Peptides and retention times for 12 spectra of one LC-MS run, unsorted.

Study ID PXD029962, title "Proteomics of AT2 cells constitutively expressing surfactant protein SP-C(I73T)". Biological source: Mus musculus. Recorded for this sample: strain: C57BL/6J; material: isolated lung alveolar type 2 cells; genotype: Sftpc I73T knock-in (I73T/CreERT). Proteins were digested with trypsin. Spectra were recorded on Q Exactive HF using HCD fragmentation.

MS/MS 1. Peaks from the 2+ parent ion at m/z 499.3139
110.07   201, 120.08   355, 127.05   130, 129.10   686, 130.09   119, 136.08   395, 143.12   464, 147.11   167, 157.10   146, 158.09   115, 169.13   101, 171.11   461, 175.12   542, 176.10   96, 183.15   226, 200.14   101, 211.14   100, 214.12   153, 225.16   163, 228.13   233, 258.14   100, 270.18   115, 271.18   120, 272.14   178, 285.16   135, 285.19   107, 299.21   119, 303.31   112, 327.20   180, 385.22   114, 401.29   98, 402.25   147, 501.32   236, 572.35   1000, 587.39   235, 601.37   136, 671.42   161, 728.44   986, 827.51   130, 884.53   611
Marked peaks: 175.12 = y1 +R, 402.25 = y3 +LN, 501.32 = y4 +V, 572.35 = y5 +A, 671.42 = y6 +V, 728.44 = y7 +G, 827.51 = y8 +V, 884.53 = y9 +G, 171.11 = b2 +IG, 270.18 = b3 +V, 327.20 = b4 +G, 158.09 = y1-NH3, 272.14 = y2-NH3, 385.22 = y3-NH3, 143.12 = a2, 299.21 = a4, 129.10 = internal GV-CO, 157.10 = internal GV, 200.14 = internal LN-CO, 214.12 = internal GVG, 228.13 = internal LN
Candidate: IGVGVAVLNR [99%]
tR = 71.1 min

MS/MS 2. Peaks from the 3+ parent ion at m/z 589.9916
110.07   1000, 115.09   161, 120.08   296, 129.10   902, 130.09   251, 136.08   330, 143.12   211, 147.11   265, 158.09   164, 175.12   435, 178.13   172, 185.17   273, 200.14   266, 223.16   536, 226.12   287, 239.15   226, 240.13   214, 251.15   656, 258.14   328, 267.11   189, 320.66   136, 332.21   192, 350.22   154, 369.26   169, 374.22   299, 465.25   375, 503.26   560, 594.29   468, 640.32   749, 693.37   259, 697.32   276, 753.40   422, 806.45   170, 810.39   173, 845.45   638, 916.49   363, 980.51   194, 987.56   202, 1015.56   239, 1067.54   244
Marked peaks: 175.12 = y1 +R, 374.22 = y3 +AQ, 503.26 = y4 +E, 640.32 = y5 +H, 320.66 = y5 2+, 753.40 = y6 +L, 369.26 = b3 +VRL, 845.45 = b7, 916.49 = b8 +A, 1015.56 = b9 +V, 158.09 = y1-NH3, 239.15 = b2-NH3, 987.56 = a9, 223.16 = internal LH-CO, 251.15 = internal LH, 267.11 = internal HE, 350.22 = internal VLH, 110.07 = H immonium, 136.08 = Y immonium
Candidate: VRLPYTDAVLHEAQR [99%]
Probable co-eluting peptide: ISGLIYEETR/2 at m/z 590.82, with 258.14 = b3, 697.32 = y5, 980.51 = y8, 1067.54 = y9
tR = 73.5 min

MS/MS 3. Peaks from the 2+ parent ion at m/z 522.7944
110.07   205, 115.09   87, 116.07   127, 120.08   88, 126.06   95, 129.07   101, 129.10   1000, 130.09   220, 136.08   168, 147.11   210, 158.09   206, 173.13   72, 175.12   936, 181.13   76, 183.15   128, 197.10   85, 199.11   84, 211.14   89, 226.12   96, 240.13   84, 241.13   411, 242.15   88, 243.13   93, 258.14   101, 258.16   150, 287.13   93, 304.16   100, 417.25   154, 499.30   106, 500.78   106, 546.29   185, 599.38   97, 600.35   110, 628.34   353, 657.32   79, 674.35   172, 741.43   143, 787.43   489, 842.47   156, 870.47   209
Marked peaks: 175.12 = y1 +R, 304.16 = y2 +E, 417.25 = y3 +L, 546.29 = y4 +E, 674.35 = y5 +Q, 787.43 = y6 +L, 258.16 = b2 +TR, 499.30 = b4 +LQ, 628.34 = b5 +E, 741.43 = b6 +L, 870.47 = b7 +E, 158.09 = y1-NH3, 287.13 = y2-NH3, 657.32 = y5-NH3, 241.13 = b2-NH3, 600.35 = a5, 842.47 = a7, 242.15 = internal LQ, 243.13 = internal EL
Candidate: TRLQELER [99%]
tR = 23.3 min

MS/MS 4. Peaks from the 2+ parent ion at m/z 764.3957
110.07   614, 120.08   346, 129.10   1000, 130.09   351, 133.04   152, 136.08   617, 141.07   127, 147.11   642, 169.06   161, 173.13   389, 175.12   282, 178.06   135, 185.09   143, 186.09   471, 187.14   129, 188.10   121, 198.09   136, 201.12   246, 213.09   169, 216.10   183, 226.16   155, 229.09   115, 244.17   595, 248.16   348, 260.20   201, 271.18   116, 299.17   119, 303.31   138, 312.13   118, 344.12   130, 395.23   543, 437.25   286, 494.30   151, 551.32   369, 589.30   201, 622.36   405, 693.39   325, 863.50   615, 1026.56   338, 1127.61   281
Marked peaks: 147.11 = y1 +K, 248.16 = y2 +T, 395.23 = y3 +F, 494.30 = y4 +V, 551.32 = y5 +G, 622.36 = y6 +A, 693.39 = y7 +A, 863.50 = y9 +GL, 1026.56 = y10 +Y, 1127.61 = y11 +T, 186.09 = b2 +AN, 129.10 = y1-H2O, 130.09 = y1-NH3, 169.06 = b2-NH3, 188.10 = internal NT-CO, 198.09 = internal NT-H2O, 216.10 = internal NT, 229.09 = internal NN, 299.17 = internal AAGV, 120.08 = F immonium, 136.08 = Y immonium
Candidate: ANNTTYGLAAGVFTK [99%]
tR = 90.1 min

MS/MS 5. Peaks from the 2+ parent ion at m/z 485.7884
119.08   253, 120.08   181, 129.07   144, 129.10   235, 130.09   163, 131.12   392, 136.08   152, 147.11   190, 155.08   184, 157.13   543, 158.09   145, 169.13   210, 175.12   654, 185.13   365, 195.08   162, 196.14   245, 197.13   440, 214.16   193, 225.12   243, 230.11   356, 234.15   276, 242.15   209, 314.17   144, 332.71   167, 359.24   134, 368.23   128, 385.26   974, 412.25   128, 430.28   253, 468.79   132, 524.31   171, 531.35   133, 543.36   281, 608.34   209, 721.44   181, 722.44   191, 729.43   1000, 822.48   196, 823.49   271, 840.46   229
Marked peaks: 175.12 = y1 +R, 359.24 = y3 +AL, 430.28 = y4 +A, 543.36 = y5 +L, 729.43 = y7 +GE, 242.15 = b2 +LQ, 158.09 = y1-NH3, 840.46 = y8-NH3, 225.12 = b2-NH3, 214.16 = a2, 314.17 = internal ELA
Candidate: LQGELAALR [99%]
tR = 56.8 min

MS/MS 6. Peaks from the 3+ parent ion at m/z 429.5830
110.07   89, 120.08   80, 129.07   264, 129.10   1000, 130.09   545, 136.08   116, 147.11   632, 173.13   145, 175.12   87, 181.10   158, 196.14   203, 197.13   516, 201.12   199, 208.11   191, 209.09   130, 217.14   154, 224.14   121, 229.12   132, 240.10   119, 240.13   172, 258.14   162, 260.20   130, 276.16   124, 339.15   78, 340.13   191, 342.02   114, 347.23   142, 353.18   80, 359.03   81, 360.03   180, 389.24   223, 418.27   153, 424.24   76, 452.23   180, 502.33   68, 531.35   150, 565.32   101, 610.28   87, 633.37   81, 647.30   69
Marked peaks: 147.11 = y1 +K, 260.20 = y2 +L, 347.23 = y3 +S, 418.27 = y4 +A, 531.35 = y5 +L, 129.10 = y1-H2O, 130.09 = y1-NH3, 201.12 = y4-NH3 2+, 224.14 = b2-H2O, 353.18 = b3-H2O, 610.28 = b5-H2O
Candidate: QIEQEKLASLK [99%]
tR = 38.5 min

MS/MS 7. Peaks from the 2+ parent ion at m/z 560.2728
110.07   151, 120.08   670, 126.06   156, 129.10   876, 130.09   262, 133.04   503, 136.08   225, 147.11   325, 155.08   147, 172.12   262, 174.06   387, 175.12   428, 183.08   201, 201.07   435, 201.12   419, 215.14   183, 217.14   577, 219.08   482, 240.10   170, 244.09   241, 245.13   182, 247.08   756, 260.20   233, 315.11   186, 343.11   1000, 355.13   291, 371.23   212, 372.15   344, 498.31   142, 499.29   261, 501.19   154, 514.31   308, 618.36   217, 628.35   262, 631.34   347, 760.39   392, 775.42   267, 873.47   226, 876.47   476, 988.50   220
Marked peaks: 147.11 = y1 +K, 260.20 = y2 +I, 631.34 = y5 +DQQ, 760.39 = y6 +E, 873.47 = y7 +L, 988.50 = y8 +D, 247.08 = b2 +MD, 129.10 = y1-H2O, 130.09 = y1-NH3, 371.23 = y3-NH3, 498.31 = y4-H2O, 499.29 = y4-NH3, 219.08 = a2, 372.15 = internal DQQ, 501.19 = internal EDQQ
Candidate: MDLEDQQIK [99%]
tR = 42.4 min

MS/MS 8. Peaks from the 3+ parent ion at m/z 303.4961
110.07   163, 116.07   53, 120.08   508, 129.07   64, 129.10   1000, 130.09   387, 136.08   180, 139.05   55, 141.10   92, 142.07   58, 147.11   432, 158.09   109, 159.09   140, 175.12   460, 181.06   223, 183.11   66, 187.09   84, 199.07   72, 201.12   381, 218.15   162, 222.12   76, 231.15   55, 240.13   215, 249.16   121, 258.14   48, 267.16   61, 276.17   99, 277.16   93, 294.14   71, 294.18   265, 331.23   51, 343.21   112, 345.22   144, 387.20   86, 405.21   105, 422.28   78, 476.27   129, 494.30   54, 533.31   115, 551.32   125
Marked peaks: 147.11 = y1 +K, 294.18 = y2 +F, 422.28 = y3 +K, 551.32 = y4 +E, 129.10 = y1-H2O, 130.09 = y1-NH3, 276.17 = y2-H2O, 277.16 = y2-NH3, 533.31 = y4-H2O, 267.16 = y4-H2O 2+, 387.20 = internal EKF-H2O, 405.21 = internal EKF, 120.08 = F immonium
Candidate: EDLEKFK [99%]
tR = 23.4 min

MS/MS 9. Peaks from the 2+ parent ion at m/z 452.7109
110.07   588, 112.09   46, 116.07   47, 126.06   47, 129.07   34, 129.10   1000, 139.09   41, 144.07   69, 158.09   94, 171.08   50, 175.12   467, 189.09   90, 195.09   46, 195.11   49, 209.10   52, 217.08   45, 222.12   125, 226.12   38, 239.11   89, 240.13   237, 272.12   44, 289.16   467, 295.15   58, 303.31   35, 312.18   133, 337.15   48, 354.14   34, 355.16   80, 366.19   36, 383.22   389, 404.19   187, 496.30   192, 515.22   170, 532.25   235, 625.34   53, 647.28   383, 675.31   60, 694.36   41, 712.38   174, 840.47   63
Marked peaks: 175.12 = y1 +R, 289.16 = y2 +N, 532.25 = y4 +EN, 647.28 = y5 +D, 158.09 = y1-NH3, 515.22 = y4-NH3, 240.13 = b2-H2O, 355.16 = b3-H2O, 112.09 = R-NH3 immonium
Candidate: KEDENNR [98%]
tR = 5.7 min

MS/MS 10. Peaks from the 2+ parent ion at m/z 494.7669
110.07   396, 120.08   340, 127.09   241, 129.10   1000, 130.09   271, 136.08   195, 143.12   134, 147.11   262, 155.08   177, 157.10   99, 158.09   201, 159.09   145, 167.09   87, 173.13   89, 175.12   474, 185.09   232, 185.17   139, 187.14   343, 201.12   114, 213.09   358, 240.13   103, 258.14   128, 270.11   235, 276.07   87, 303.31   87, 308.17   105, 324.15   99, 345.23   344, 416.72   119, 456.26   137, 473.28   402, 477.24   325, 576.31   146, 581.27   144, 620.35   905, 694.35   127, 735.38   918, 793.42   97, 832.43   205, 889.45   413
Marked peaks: 175.12 = y1 +R, 345.23 = y3 +GL, 473.28 = y4 +Q, 620.35 = y5 +F, 735.38 = y6 +D, 832.43 = y7 +P, 416.72 = y7 2+, 889.45 = y8 +G, 157.10 = b2 +VG, 158.09 = y1-NH3, 456.26 = y4-NH3, 129.10 = a2, 127.09 = internal GP-CO, 155.08 = internal GP, 185.09 = internal PD-CO, 213.09 = internal PD, 270.11 = internal GPD, 120.08 = F immonium
Candidate: VGPDFQGLR [99%]
Probable co-eluting peptide: SQIHDIVLVGGSTR/3 at m/z 494.61, with 477.24 = y5, 576.31 = y6, 581.27 = b5, 694.35 = b6, 793.42 = b7
tR = 62.2 min

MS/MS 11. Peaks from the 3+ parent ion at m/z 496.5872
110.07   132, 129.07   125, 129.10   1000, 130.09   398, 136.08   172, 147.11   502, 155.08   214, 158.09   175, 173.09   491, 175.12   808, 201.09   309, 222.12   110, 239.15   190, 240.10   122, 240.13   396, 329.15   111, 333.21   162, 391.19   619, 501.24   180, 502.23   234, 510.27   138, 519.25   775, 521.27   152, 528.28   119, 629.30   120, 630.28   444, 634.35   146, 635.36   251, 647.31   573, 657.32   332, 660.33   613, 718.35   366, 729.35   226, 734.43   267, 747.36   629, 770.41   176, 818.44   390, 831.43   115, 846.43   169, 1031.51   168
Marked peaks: 175.12 = y1 +R, 391.19 = y3 +SE, 519.25 = y4 +Q, 647.31 = y5 +Q, 718.35 = y6 +A, 831.43 = y7 +L, 1031.51 = y9 +AE, 201.09 = b2 +AE, 329.15 = b3 +Q, 528.28 = b5 +KA, 657.32 = b6 +E, 770.41 = b7 +L, 158.09 = y1-NH3, 501.24 = y4-H2O, 502.23 = y4-NH3, 629.30 = y5-H2O, 630.28 = y5-NH3, 510.27 = b5-H2O, 173.09 = a2
Candidate: AEQKAELAQQSER [99%]
tR = 10.7 min

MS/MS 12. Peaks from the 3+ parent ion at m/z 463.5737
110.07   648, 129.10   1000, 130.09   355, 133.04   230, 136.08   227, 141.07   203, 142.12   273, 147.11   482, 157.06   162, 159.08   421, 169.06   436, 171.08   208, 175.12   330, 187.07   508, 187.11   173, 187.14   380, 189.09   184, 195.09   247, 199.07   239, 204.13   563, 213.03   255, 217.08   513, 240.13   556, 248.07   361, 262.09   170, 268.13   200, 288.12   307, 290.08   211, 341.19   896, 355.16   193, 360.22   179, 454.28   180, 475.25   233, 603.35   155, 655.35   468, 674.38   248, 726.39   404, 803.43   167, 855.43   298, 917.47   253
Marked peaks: 147.11 = y1 +K, 360.22 = y3 +NV, 475.25 = y4 +D, 603.35 = y5 +K, 674.38 = y6 +A, 803.43 = y7 +E, 917.47 = y8 +N, 129.10 = y1-H2O, 130.09 = y1-NH3, 187.14 = a2
Candidate: ITDAANEAKDNVK [99%]
Probable co-eluting peptide: EGVSC(cam)EASNIHGK/3 at m/z 463.21, with 187.07 = b2, 204.13 = y2, 341.19 = y3, 454.28 = y4, 655.35 = y6, 726.39 = y7, 855.43 = y8
tR = 13.6 min